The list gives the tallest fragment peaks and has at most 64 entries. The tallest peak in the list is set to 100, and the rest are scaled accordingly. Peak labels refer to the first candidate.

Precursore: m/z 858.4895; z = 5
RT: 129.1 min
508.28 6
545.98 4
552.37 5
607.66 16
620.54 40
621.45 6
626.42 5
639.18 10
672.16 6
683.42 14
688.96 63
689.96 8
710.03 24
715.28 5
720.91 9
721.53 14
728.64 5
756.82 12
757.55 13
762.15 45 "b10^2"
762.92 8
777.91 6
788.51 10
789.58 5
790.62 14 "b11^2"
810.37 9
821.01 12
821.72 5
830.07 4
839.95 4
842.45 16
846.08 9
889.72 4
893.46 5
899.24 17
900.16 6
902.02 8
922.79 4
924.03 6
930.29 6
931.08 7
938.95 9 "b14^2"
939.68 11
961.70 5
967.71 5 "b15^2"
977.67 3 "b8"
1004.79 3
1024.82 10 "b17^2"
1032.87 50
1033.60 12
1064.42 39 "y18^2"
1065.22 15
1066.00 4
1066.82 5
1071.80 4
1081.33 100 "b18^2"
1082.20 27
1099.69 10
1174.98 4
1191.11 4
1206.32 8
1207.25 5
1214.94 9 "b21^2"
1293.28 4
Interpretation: [+304.2071]-GSLGATGEIK[+304.2071]GPTVGGGLPGIGVQGLEGNLQM[+15.9949]PGIK[+304.2071] (confidence 0.90)
Molecular formula: C170[13C]21H322N44[15N]6O57S | Monoisotopic mass: 4287.4082 Da | Mass error: +0.7 ppm | Matched intensity: 29% | Backbone bonds with an ion: 8 of 35 | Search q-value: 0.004 | Protein: Neuroblast differentiation-associated protein AHNAK (AHNAK, Q09666) | Protein positions: 5463-5498 | Species: Homo sapiens | Precursor neutral mass: 4287.411 Da

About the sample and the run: The material is from Homo sapiens. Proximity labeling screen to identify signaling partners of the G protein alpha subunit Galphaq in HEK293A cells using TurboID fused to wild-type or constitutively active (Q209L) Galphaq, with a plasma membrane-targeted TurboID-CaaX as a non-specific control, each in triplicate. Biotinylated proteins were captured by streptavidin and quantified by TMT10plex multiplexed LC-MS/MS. Experimental condition: strain: HEK293A; material: cells; extract: streptavidin pulldown of biotinylated proteins; multiplexed conditions: Galphaq(Q209L)-TurboID, Galphaq(wild type)-TurboID, TurboID-CaaX control. The proteins had been digested by trypsin. Acquisition: CID on Orbitrap Fusion. The fragment scans are low resolution (about ±0.5 m/z).